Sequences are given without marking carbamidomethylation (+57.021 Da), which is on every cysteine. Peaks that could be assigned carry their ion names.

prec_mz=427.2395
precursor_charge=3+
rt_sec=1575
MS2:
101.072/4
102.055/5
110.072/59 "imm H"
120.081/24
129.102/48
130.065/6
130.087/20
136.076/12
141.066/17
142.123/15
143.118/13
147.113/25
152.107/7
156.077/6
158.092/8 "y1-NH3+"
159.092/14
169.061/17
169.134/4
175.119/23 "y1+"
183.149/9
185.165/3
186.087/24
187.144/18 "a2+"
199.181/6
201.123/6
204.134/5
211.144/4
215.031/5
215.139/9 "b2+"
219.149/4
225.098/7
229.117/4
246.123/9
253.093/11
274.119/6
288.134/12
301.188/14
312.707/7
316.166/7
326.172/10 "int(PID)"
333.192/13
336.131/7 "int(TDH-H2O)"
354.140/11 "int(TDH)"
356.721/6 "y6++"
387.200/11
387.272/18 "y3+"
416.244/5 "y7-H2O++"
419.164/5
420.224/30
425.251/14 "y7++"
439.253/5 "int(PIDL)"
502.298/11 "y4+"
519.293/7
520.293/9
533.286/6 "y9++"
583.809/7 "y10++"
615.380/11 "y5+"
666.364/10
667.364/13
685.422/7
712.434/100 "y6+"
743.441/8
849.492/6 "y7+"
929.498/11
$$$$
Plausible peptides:
* LTTDHPIDLVR, almost certain
Formula: C56H94N16O18
Precursor mass error: +2.7 ppm
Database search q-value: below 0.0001

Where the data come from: The digesting enzyme was trypsin. The spectra come from Q Exactive HF, and fragmentation was by HCD.